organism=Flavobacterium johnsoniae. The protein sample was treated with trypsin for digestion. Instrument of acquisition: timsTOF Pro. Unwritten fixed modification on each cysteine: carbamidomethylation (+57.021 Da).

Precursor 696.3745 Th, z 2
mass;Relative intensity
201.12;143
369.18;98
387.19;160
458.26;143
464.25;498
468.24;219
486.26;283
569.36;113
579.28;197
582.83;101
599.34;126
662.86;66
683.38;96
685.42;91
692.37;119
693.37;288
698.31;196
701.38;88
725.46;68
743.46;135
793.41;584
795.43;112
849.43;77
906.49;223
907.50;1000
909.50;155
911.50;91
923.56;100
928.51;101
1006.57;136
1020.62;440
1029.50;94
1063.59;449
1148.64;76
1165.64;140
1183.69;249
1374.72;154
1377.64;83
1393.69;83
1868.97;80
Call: DLTGVITIDPGYK (confidence 99%)
Chemical formula: C63H102N14O21
Calculated monoisotopic mass: 1390.7344 Da
Bond coverage: 6 of 12
Source protein: Citrate synthase (SAMN05444388_103357, A0A1M5L6G4)
Organism: Flavobacterium johnsoniae
Measured neutral mass: 1390.734 Da
Ions assigned: 464.25 (y4) | 579.28 (y5) | 692.37 (y6) | 793.41 (y7) | 906.49 (y8) | 387.19 (b4) | 486.26 (b5) | 599.34 (b6) | 928.51 (b9) | 369.18 (b4-H2O) | 468.24 (b5-H2O) | 201.12 (a2) | 458.26 (a5)